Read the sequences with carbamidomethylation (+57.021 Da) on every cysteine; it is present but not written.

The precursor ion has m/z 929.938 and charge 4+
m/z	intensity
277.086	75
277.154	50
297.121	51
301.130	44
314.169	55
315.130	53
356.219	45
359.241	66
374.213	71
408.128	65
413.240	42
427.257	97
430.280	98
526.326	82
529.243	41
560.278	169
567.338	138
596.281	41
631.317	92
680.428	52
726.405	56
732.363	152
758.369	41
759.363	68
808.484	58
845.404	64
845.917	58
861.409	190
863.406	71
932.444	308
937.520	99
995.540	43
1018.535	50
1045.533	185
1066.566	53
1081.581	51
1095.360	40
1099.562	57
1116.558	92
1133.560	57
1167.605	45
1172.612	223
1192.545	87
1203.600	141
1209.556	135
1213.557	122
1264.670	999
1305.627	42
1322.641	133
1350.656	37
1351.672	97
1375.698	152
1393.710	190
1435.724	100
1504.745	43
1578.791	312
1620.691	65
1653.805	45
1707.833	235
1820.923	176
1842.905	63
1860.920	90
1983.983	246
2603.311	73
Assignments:
ion	m/z
y3 +AIR	359.241
y4 +A	430.280
y5 +H	567.338
y6 +L	680.428
y7 +Q	808.484
y8 +E	937.520
y9 +E	1066.566
y10 +T	1167.605
y11 +P	1264.670
y12 +E	1393.710
y14 +GQ	1578.791
y15 +E	1707.833
y16 +L	1820.923
y17 +Y	1983.983
b3 +LLE	356.219
b4 +A	427.257
b5 +V	526.326
b7 +AE	726.405
b11	1213.557
b14 +MM[+15.9949]E	1620.691
y12-H2O	1375.698
y13-NH3	1504.745
int. M[+15.9949]E	277.086
int. LY	277.154
int. AEN-H2O	297.121
int. LEA	314.169
int. AEN	315.130
int. EMM[+15.9949]	408.128
int. LEAV	413.240
Ranking:
* LLEAVAENDEEMM[+15.9949]ELYLEGQEPTEEQLHAAIR 0.60
* LLEAVAENDEEM[+15.9949]MELYLEGQEPTEEQLHAAIR 0.40
These differ only in where the modification sits.

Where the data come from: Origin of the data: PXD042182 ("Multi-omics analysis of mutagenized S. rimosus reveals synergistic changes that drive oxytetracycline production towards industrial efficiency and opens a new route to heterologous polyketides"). The sample derives from Streptomyces rimosus subsp. rimosus. Sample details: material: cells. The peptides result from digestion with trypsin. MS instrument: Q Exactive HF. Fragment peaks have been charge-reduced to 1+ wherever their charge could be determined.